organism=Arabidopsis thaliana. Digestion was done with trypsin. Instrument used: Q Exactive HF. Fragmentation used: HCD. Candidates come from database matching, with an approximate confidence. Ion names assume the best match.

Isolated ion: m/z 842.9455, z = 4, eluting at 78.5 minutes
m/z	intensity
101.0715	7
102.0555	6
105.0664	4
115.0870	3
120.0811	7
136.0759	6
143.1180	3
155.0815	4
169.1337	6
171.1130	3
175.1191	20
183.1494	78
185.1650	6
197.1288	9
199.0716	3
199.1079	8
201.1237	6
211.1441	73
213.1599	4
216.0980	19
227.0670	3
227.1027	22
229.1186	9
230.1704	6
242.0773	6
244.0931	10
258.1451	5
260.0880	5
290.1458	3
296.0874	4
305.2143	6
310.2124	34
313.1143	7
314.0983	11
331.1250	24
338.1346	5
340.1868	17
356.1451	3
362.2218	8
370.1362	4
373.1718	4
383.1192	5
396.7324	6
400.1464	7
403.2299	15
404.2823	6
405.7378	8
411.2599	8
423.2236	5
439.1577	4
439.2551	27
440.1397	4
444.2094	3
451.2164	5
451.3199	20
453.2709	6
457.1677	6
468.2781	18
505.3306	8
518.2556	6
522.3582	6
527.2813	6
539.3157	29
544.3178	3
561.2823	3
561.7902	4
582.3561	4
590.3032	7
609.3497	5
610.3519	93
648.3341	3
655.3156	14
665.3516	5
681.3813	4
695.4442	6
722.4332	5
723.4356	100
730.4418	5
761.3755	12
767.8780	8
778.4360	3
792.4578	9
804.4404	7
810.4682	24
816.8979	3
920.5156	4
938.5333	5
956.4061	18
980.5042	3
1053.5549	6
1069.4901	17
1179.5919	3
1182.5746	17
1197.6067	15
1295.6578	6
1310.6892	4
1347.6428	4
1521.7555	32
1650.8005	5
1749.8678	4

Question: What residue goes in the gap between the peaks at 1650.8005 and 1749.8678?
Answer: Difference 99.0673, in line with valine (V) (residue mass 99.0684).

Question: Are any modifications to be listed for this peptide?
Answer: Yes, this peptide has a TMTpro tag on the N-terminus.

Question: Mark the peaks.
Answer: y1 at 175.12 | y2 at 290.15 | y3 at 403.23 | y4 at 518.26 | y5 at 655.32 | y8 at 956.41 | y9 at 1069.49 | y10 at 1182.57 | y11 at 1295.66 | y11^2 at 648.33 | y13 at 1521.76 | y13^2 at 761.38 | y14 at 1650.80 | y15 at 1749.87 | y17^2 at 980.50 | b1 at 468.28 | b2 at 539.32 | b3 at 610.35 | b4 at 723.44 | b5 at 810.47 | b6 at 938.53 | b7 at 1053.55 | b9 at 1197.61 | b10 at 1310.69 | y14-H2O^2 at 816.90 | b5-H2O at 792.46 | b6-H2O at 920.52 | b9-H2O at 1179.59 | a3 at 582.36 | a4 at 695.44 | internal-GL-CO at 143.12 | internal-VP-CO at 169.13 | internal-GL at 171.11 | internal-PI-CO at 183.15 | internal-LV-CO at 185.17 | internal-VP at 197.13 | internal-EP-CO at 199.11 | internal-IS at 201.12 | internal-PI at 211.14 | internal-LV at 213.16 | internal-SQ at 216.10 | internal-EP at 227.10 | internal-VE at 229.12 | internal-DSG-H2O at 242.08 | internal-QD at 244.09 | internal-SGL at 258.15 | internal-DSG at 260.09 | internal-LVP at 310.21 | internal-SQD-H2O at 313.11 | internal-SQD at 331.13 | internal-EPE-H2O at 338.13 | internal-PEI at 340.19 | internal-EPE at 356.15 | internal-DSGL at 373.17 | internal-DGEH at 439.16 | internal-PIVE at 439.26 | internal-ISQD at 444.21 | internal-PEIL at 453.27 | internal-PIVEPE at 665.35 | internal-PEILLD at 681.38 | imm Q at 101.07 | imm E at 102.06 | imm Y at 136.08 | tag ion at 305.21

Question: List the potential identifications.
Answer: [+304.2071]-YAAISQDSGLVPIVEPEILLDGEHDIDR, 99%

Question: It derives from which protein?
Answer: Fructose-bisphosphate aldolase 2, chloroplastic (FBA2, Q944G9), residues 211 to 238; the same sequence is also encoded elsewhere (other genes: 1).

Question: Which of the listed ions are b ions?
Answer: b1, b2, b3, b4, b5, b6, b7, b9 and b10.